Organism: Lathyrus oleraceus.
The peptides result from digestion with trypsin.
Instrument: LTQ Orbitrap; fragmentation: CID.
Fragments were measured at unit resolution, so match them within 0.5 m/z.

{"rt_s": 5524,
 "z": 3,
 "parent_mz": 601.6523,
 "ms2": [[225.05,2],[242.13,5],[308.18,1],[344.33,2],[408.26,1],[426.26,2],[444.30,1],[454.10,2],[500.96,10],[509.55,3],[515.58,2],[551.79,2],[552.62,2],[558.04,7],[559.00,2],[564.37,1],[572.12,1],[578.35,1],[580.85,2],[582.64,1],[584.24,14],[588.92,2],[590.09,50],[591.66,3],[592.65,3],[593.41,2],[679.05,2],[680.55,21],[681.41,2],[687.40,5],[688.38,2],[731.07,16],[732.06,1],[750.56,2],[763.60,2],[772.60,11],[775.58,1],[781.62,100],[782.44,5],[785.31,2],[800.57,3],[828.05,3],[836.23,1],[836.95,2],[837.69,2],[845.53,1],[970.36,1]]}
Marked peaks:
781.62	y15++
590.09	y6+
680.55	y13++
731.07	y14++
772.60	y15-H2O++
500.96	y10++
242.13	b2+
687.40	y7+
225.05	b2-NH3+
Potential peptides:
* IQTTPFDGQKPGTSGLR	99%
Modifications: none
Chemical formula: C78H127N23O26
Calculated monoisotopic mass: 1801.9323 Da
Bonds covered: 6 of 16
Measured neutral mass: 1801.935 Da
Order taken from the database: I1-Q2, P5-D7, G8-K10, G12-R17